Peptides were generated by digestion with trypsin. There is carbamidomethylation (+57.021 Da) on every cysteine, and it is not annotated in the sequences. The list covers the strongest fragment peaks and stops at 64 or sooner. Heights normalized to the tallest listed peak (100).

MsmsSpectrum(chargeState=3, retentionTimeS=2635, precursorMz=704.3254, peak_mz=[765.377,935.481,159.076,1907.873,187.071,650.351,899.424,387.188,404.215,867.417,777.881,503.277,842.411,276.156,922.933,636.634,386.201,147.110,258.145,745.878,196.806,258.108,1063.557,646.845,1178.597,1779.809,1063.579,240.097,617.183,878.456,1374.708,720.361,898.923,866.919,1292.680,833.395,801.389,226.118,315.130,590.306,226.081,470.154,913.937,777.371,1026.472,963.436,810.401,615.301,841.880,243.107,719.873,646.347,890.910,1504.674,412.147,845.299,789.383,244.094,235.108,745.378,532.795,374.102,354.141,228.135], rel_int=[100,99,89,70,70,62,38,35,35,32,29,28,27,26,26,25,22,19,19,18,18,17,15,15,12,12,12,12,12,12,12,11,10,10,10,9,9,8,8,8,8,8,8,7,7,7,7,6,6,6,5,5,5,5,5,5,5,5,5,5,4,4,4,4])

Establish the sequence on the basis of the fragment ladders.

The neutral mass is 2109.954 Da for the 3+ precursor at m/z 704.3254.

We read the y series from the C-terminus, starting from water plus a proton (19.018):
y1 147.110: +128.092 = K
y2 276.156: +129.046 = E
y3 404.215: +128.059 = Q
y4 503.277: +99.062 = V
y5 650.351: +147.074 = F
y6 765.377: +115.026 = D
y7 878.456: +113.079 = L/I
y8 935.481: +57.025 = G
y9 1063.579: +128.098 = K
y10 1178.597: +115.018 = D
How far from the last y ion to MH+? 932.36 = an unassigned stretch

The b ions, taken from the N-terminus, build up from a proton (1.007):
b(n) 187.071: +186.064 = maybe W, or A + D, or E + G; order not shown
b(n) 315.130: +128.059 = Q

Across the two ladders, b 315.130 to the complement of y 1178.597: 618.24 = an unassigned stretch

Together the steps give <186.064>Q<618.24>DKGLDFVQEK, with each open stretch written as its mass. Read L as L or I.

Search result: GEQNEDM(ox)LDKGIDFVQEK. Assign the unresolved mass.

186.064 = GE (calculated 186.064)
618.24 = NEDM(ox)L (calculated 618.232)
Total: 2109.952 Da calculated, 2109.954 Da from the precursor.

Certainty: secure
Interpreted peaks:
- y1, 147.110
- a2, 159.076
- b2, 187.071
- int. NE-18, 226.081
- int. VQ, 228.135
- int. EQ-18, 240.097
- int. QN, 243.107
- int. NE, 244.094
- int. EQ, 258.108
- y2-18, 258.145
- y2, 276.156
- b3, 315.130
- y3-18, 386.201
- y3-17, 387.188
- y3, 404.215
- b4-17, 412.147
- y4, 503.277
- y11^2, 646.347
- y5, 650.351
- y12^2, 719.873
- y13-64^2, 745.378
- y6, 765.377
- y13^2, 777.371
- y14-17^2, 833.395
- y15-64^2, 866.919
- y7, 878.456
- y15^2, 898.923
- y8, 935.481
- y9, 1063.579
- y10, 1178.597
- y15-17, 1779.809
- y16-17, 1907.873